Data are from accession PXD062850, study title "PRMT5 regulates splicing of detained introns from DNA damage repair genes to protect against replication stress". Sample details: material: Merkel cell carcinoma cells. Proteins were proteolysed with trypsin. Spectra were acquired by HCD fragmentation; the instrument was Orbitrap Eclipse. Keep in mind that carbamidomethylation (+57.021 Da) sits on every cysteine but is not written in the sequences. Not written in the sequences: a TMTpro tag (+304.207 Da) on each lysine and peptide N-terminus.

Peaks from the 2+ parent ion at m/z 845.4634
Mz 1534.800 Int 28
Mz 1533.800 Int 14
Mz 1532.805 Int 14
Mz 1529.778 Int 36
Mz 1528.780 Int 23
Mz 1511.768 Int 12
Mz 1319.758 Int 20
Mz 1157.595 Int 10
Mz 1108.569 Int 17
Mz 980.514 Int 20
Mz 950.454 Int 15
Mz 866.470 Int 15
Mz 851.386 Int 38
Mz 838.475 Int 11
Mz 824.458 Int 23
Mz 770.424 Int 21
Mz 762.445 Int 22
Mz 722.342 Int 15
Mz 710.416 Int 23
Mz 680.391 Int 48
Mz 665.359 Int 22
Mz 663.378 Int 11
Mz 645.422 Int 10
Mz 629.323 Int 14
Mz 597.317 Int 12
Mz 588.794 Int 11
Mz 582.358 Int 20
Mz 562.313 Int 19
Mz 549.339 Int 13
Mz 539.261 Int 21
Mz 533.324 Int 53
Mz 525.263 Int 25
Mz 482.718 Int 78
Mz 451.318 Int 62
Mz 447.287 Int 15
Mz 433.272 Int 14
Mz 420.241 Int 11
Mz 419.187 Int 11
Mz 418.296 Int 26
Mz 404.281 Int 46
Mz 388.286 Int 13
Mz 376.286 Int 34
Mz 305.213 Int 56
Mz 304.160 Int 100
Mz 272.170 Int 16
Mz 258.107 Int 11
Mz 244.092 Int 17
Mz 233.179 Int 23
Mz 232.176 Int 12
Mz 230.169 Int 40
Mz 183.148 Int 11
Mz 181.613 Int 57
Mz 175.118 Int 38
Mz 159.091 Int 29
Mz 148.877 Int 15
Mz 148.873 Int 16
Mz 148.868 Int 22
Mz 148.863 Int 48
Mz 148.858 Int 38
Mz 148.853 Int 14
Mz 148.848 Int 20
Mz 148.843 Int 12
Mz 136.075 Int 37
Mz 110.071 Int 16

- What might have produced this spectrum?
    VEFWNQMK (secure, 99%)

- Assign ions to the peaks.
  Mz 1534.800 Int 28 unknown
Mz 1533.800 Int 14 unknown
Mz 1532.805 Int 14 unknown
Mz 1529.778 Int 36 unknown
Mz 1528.780 Int 23 unknown
Mz 1511.768 Int 12 unknown
Mz 1319.758 Int 20 unknown
Mz 1157.595 Int 10 y6+
Mz 1108.569 Int 17 b6+
Mz 980.514 Int 20 b5+
Mz 950.454 Int 15 unknown
Mz 866.470 Int 15 b4+
Mz 851.386 Int 38 unknown
Mz 838.475 Int 11 a4+
Mz 824.458 Int 23 y4+
Mz 770.424 Int 21 unknown
Mz 762.445 Int 22 unknown
Mz 722.342 Int 15 unknown
Mz 710.416 Int 23 y3+
Mz 680.391 Int 48 b3+
Mz 665.359 Int 22 unknown
Mz 663.378 Int 11 unknown
Mz 645.422 Int 10 unknown
Mz 629.323 Int 14 unknown
Mz 597.317 Int 12 unknown
Mz 588.794 Int 11 unknown
Mz 582.358 Int 20 y2+
Mz 562.313 Int 19 unknown
Mz 549.339 Int 13 unknown
Mz 539.261 Int 21 unknown
Mz 533.324 Int 53 b2+
Mz 525.263 Int 25 unknown
Mz 482.718 Int 78 unknown
Mz 451.318 Int 62 y1+
Mz 447.287 Int 15 unknown
Mz 433.272 Int 14 unknown
Mz 420.241 Int 11 unknown
Mz 419.187 Int 11 unknown
Mz 418.296 Int 26 unknown
Mz 404.281 Int 46 b1+
Mz 388.286 Int 13 unknown
Mz 376.286 Int 34 a1+
Mz 305.213 Int 56 tag ion
Mz 304.160 Int 100 unknown
Mz 272.170 Int 16 unknown
Mz 258.107 Int 11 unknown
Mz 244.092 Int 17 unknown
Mz 233.179 Int 23 unknown
Mz 232.176 Int 12 unknown
Mz 230.169 Int 40 unknown
Mz 183.148 Int 11 unknown
Mz 181.613 Int 57 unknown
Mz 175.118 Int 38 unknown
Mz 159.091 Int 29 imm(W)
Mz 148.877 Int 15 unknown
Mz 148.873 Int 16 unknown
Mz 148.868 Int 22 unknown
Mz 148.863 Int 48 unknown
Mz 148.858 Int 38 unknown
Mz 148.853 Int 14 unknown
Mz 148.848 Int 20 unknown
Mz 148.843 Int 12 unknown
Mz 136.075 Int 37 unknown
Mz 110.071 Int 16 unknown

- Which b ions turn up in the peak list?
  b1, b2, b3, b4, b5 and b6.

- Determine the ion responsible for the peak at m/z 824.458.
  The ion observed at m/z 824.458 is y4+. It represents the last 4 residues (NQMK), charge 1+.

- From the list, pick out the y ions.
  y1, y2, y3, y4 and y6.

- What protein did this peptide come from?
  Transmembrane protein 101 (TMEM101, Q96IK0), residues 231 to 238.